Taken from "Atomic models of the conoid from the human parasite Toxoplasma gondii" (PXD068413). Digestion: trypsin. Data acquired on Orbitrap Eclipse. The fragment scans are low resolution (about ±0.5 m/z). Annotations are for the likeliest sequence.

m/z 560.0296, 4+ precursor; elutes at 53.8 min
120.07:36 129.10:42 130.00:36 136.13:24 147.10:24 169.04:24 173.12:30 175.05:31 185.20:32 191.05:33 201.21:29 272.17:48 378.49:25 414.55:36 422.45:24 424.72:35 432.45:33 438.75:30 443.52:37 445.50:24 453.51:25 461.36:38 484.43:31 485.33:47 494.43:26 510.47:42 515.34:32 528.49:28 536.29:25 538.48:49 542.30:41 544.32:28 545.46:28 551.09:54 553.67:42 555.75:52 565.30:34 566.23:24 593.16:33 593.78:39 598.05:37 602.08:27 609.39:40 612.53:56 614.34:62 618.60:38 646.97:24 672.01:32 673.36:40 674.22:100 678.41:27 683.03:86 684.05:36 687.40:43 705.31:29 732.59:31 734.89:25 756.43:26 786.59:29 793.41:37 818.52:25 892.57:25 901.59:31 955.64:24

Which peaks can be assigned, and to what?
immonium Y at 136.13, y1 at 175.05, y2 at 272.17, y4 at 536.29, y9^2+ at 553.67, precursor-H2O^4+ at 555.75, b11^2+ or b5 at 602.08, y10^2+ at 618.60, b6 at 673.36, y11^2+ at 683.03, y12^2+ at 732.59, b7-H2O at 756.43, y6 at 793.41, y14^2+ at 818.52

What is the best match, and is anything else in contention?
KENTEATVEEALEEKYTPR (confidence 0.99)

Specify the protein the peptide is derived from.
Transmembrane protein (TGME49_204310, S8GDY9), residues 126 to 144.

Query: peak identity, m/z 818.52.
Ion: y14^2+. m/z: 818.52. Corresponds to the last 14 residues (ATVEEALEEKYTPR), charge 2+.

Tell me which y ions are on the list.
y1, y2, y4, y6, y9, y10, y11, y12 and y14.

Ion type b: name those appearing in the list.
b6.